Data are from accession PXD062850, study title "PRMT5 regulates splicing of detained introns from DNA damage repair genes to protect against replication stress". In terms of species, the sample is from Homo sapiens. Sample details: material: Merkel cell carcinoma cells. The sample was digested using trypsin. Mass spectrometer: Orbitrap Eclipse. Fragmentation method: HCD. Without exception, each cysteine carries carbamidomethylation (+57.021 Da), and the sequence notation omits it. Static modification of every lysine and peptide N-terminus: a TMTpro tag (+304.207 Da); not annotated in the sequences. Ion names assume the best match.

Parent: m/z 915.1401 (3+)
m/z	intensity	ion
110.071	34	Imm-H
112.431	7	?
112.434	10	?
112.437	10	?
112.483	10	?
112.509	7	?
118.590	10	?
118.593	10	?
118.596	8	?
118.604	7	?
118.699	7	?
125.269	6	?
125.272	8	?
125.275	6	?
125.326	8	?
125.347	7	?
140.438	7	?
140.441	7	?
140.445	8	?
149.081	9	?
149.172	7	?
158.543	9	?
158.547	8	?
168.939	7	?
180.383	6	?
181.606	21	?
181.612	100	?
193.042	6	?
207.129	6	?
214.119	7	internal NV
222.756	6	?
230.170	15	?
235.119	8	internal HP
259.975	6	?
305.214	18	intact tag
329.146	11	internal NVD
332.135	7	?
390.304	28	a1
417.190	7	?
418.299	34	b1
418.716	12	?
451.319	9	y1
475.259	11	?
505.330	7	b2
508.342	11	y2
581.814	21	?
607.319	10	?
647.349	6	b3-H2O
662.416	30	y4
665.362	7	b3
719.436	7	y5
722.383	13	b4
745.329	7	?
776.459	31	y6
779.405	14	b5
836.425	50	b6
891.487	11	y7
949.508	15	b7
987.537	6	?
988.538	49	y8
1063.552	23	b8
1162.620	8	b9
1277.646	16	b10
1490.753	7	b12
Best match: ISCGGGINVDVNQHPDGGPGGK, probability 99%
Mods: only the fixed ones
Elemental formula: C103[13C]14H189N31[15N]4O38S
Calculated mass: 2742.4005 Da
Explained intensity: 51%
Protein's organism: Homo sapiens
Measured neutral mass: 2742.398 Da
Order not shown by the fragments: V11-N12, Q13-H14, P19-G20